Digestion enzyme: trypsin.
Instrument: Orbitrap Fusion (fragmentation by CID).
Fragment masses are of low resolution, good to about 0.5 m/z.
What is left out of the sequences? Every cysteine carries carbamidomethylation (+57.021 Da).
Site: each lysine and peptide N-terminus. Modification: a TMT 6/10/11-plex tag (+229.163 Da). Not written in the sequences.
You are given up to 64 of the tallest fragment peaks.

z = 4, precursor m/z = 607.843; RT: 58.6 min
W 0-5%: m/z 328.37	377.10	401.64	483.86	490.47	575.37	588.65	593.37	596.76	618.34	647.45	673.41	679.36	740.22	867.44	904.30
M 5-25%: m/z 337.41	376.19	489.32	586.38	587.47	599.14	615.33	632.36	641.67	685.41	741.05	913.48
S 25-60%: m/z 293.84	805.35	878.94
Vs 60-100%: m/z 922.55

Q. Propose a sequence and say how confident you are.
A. FVVYEVLREDEFSPLK
Estimated confidence: confident

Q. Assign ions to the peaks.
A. 293.84 (y3²⁺), 878.94 (b12²⁺), 805.35 (b11²⁺), 586.38 (y3), 376.19 (y1), 489.32 (y2), 337.41 (y4²⁺), 587.47 (y3 isotope), 490.47 (y2 isotope), 673.41 (y4), 575.37 (b3), 867.44 (b5)